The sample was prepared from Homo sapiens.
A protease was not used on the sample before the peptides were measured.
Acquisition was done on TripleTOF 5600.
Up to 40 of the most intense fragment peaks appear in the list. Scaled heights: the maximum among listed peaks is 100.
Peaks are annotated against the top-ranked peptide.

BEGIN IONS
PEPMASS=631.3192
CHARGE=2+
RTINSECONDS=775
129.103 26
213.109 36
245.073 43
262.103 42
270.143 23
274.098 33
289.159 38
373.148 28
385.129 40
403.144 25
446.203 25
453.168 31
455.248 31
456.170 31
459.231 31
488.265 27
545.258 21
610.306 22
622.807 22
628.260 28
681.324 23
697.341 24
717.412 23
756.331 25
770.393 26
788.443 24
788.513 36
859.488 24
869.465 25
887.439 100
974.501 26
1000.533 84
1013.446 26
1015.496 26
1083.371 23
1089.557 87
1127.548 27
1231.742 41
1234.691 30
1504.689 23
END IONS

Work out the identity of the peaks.
245.073 is y2-NH3; 262.103 is y2; 385.129 is b4-H2O; 403.144 is b4; 456.170 is b5-H2O; 488.265 is y4; 545.258 is y10²⁺; 622.807 is precursor-NH3²⁺; 628.260 is b7-H2O; 717.412 is y6; 756.331 is b8-H2O; 788.443 is y7; 859.488 is y8; 887.439 is b9; 974.501 is y9; 1000.533 is b10; 1089.557 is y10

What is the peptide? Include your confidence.
ATDDAATKIINE - almost certain, 99%

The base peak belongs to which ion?
The signal at m/z 887.439 is annotated b9: the first 9 residues (ATDDAATKI), charge 1+.

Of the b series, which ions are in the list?
b4, b9 and b10.

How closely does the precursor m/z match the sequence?
The calculated value is m/z 631.3172, and the resulting error is +3.2 ppm.

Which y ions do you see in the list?
y2, y4, y6, y7, y8, y9 and y10.